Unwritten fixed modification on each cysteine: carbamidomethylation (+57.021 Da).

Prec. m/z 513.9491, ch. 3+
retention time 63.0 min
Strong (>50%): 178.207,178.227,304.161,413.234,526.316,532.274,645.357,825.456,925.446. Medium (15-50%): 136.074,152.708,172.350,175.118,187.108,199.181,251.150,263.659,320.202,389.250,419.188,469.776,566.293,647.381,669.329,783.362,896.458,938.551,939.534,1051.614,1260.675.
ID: MDK(gg)LLGELHTLR
Confidence in the match: 0.99
Elemental formula: C66H114N20O20S; Calculated monoisotopic mass: 1538.8239 Da; Explained intensity: 33%; Bond coverage: 8 of 11; Taxon: Homo sapiens; Measured neutral mass: 1538.825 Da; Stretches of unproven order: M1-D2, G6-E7, T10-L11
Peak annotations: 175.118 y1, 263.659 y4(2+), 320.202 y5(2+), 389.250 y3, 413.234 y7(2+), 469.776 y8(2+), 526.316 y4, 647.381 y10(2+), 825.456 y7, 938.551 y8, 1051.614 y9

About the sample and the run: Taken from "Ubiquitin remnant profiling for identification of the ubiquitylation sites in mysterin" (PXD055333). The sample comes from Homo sapiens. The sample: strain: HEK293T; material: cells; extract: K-ε-GG ubiquitin remnant peptide enrichment. The proteins underwent trypsin digestion. For these measurements the instrument was Orbitrap Fusion Lumos and fragmentation was done by HCD.